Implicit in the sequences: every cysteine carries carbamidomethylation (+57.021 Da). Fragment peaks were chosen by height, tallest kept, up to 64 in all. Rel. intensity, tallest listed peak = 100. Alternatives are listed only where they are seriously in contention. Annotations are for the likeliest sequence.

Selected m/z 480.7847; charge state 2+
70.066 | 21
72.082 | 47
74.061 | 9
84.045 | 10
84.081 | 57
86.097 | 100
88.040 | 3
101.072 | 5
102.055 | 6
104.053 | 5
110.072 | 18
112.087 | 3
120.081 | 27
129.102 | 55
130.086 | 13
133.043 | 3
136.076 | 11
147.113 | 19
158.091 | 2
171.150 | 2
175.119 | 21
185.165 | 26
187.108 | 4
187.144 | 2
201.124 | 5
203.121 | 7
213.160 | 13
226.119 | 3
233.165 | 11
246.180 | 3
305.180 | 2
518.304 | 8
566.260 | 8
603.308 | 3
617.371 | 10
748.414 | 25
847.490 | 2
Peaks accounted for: y_1 +R at 175.119, y_4 +TNK at 518.304, y_5 +V at 617.371, y_6 +M at 748.414, y_7 +V at 847.490, b_2 +IV at 213.160, y_1-NH3 at 158.091, a_2 at 185.165, VT internal at 201.124, imm. V at 72.082, imm. T at 74.061, imm. K-NH3 at 84.081, imm. L/I at 86.097, imm. M at 104.053, imm. R-NH3 at 112.087
Peptide call: IVMVTNKR 0.99
Molecular formula: C41H77N13O11S
Calculated mass: 959.5586 Da
Error: -3.9 ppm
Explained intensity: 59%
Backbone bonds with an ion: 5 of 7
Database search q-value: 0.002
Neutral mass: 959.555 Da
Residues whose order the peaks leave open: T5-K7

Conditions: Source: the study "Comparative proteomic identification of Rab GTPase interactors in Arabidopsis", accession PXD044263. The sample is from Arabidopsis thaliana. The sample: strain: Col-0; material: roots; treatment: naphthyl acetic acid; dose: 5 µM; time: 3 days after treatment (17 days growth); medium: 0.3x Murashige and Skoog, 1% sucrose, liquid; extract: anti-GFP co-immunoprecipitation of crosslinked microsomes. The digestion used trypsin. Spectra from Q Exactive.